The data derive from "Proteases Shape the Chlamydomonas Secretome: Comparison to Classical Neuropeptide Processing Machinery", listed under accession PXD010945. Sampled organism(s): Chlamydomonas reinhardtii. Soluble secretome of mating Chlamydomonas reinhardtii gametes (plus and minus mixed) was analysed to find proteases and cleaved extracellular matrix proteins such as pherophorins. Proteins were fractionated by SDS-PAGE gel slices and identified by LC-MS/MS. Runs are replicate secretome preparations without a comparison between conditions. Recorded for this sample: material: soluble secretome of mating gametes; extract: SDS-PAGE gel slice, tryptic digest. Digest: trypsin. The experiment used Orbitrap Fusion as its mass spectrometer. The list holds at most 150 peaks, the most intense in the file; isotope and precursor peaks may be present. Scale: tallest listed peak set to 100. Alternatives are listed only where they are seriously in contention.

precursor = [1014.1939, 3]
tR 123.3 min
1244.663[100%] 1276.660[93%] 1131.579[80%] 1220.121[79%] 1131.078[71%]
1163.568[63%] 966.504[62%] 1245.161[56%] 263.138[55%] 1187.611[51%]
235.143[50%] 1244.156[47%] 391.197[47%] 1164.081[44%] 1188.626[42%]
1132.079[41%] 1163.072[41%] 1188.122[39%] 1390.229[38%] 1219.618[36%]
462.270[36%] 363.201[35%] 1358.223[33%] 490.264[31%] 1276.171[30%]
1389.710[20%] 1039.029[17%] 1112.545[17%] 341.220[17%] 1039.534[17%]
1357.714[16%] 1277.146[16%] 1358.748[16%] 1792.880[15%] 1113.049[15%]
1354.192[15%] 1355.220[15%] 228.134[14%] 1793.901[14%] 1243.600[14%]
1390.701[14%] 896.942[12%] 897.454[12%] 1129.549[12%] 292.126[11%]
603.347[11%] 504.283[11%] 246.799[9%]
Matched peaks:
m/z 228.134: int(LN)
m/z 235.143: a2
m/z 263.138: b2
m/z 292.126: int(YAG)
m/z 341.220: int(AGVL)
m/z 363.201: a4
m/z 391.197: b4
m/z 462.270: a5
m/z 490.264: b5
m/z 603.347: b6
m/z 896.942: y16 2+
m/z 966.504: y8
m/z 1039.029: y18 2+
m/z 1039.534: y18 2+ 13C
m/z 1112.545: y19 2+
m/z 1113.049: y19 2+ 13C
m/z 1129.549: y9
m/z 1131.078: y20-CH4SO 2+
m/z 1131.579: y20-CH4SO 2+ 13C
m/z 1132.079: y20-CH4SO 2+ 13C2
m/z 1163.072: y20 2+
m/z 1163.568: y20 2+ 13C
m/z 1187.611: y21-CH4SO 2+
m/z 1188.122: y21-CH4SO 2+ 13C
m/z 1188.626: y21-CH4SO 2+ 13C2
m/z 1219.618: y21 2+
m/z 1220.121: y21 2+ 13C
m/z 1243.600: y10
m/z 1244.156: y22-CH4SO 2+
m/z 1244.663: y22-CH4SO 2+ 13C
m/z 1245.161: y22-CH4SO 2+ 13C2
m/z 1276.171: y22 2+
m/z 1354.192: y24 2+
m/z 1357.714: y25-CH4SO 2+
m/z 1358.223: y25-CH4SO 2+ 13C
m/z 1389.710: y25 2+
m/z 1792.880: y16
Proposed peptide: VYAGVLITM[Oxidation]QRPPNAGLNYGPFVEYVR [probable, 90%]
Chemical formula: C140H214N36O38S
Precursor mass error: -1.4 ppm
Share of listed intensity explained: 83%
Cleavages seen: 12 of 26
Protein match: Flagellar associated protein (CHLRE_02g077800v5, A0A2K3E0C1)
Position in protein: 765-791
Taxon: Chlamydomonas reinhardtii
Observed mass: 3039.560 Da
Order not shown by the fragments: V1-Y2, Q10-R11, P12-L17, G20-R27